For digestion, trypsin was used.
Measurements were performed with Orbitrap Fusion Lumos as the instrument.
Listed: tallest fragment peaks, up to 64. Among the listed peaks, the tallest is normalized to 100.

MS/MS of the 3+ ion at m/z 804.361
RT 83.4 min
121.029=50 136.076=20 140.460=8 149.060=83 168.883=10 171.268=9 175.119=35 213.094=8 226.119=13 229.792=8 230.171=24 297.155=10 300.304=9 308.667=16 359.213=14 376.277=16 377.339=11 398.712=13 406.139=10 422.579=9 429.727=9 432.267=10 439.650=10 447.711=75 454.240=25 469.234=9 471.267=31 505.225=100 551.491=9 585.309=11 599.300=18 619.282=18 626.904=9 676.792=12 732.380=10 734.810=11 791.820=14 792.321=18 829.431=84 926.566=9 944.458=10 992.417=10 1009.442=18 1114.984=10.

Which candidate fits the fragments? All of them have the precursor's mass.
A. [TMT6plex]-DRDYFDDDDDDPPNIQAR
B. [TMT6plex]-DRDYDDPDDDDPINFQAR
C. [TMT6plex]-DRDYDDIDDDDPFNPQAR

C. Looking at matched b and y ions, we get 2 for A, 5 for B and 13 for C.

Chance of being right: 0.99
Explained peaks: b6(2+) = 505.225, y7 = 829.431, b5(2+) = 447.711, y1 = 175.119, y4 = 471.267, y4-17 = 454.240, cleaved tag = 230.171, imm. Y = 136.076, b3-17 = 599.300, b11(2+) M+1 = 792.321, b8(2+) = 619.282, b6 = 1009.442, b3(2+) = 308.667, b11(2+) = 791.820, internal PQ = 226.119, b9(2+) = 676.792, y5 = 585.309, y8 = 944.458, internal PQA = 297.155, b6-17 = 992.417, y6 = 732.380